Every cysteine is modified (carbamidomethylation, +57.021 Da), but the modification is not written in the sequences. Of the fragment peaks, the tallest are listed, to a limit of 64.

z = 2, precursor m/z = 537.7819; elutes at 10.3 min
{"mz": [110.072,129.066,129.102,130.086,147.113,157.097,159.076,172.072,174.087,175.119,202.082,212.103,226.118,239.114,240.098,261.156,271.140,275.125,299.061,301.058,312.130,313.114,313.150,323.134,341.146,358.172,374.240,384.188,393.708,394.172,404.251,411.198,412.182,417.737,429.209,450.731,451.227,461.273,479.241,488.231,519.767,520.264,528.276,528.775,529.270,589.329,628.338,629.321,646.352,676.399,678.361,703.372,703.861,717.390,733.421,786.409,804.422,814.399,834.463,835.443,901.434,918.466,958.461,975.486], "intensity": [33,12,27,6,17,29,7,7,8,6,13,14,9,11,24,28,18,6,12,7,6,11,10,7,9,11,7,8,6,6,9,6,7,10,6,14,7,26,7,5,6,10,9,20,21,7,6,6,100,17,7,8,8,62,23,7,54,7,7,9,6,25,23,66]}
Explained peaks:
147.113  y1+
261.156  y2+
374.240  y3+
461.273  y4+
589.329  y5+
646.352  y6+
717.390  y7+
804.422  y8+
918.466  y9+
975.486  y10+
157.097  b2+
271.140  b3+
358.172  b4+
429.209  b5+
814.399  b9+
130.086  y1-NH3+
628.338  y6-H2O+
629.321  y6-NH3+
786.409  y8-H2O+
393.708  y8-H2O++
901.434  y9-NH3+
450.731  y9-H2O++
451.227  y9-NH3++
958.461  y10-NH3+
479.241  y10-H2O++
341.146  b4-NH3+
411.198  b5-H2O+
412.182  b5-NH3+
129.102  a2+
528.775  precursor-H2O++
529.270  precursor-NH3++
129.066  int. AG
159.076  int. SA
172.072  int. GN
174.087  int. NS-CO
202.082  int. NS
Call: VGNSAGQSLNK (99%)
PTMs: none | Chemical formula: C43H75N15O17 | Theoretical neutral mass: 1073.5465 Da | Error: +2.5 ppm | From protein: Zinc finger protein 251 (ZNF251, Q9BRH9) | Organism: Homo sapiens | Neutral mass: 1073.549 Da | Order taken from the database: none

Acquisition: Material from Homo sapiens was analysed. Sample conditions: strain: U2OS; material: cells; method: Q Exactive HF; fraction: F2. The protein sample was treated with trypsin for digestion. Which fragmentation method? HCD.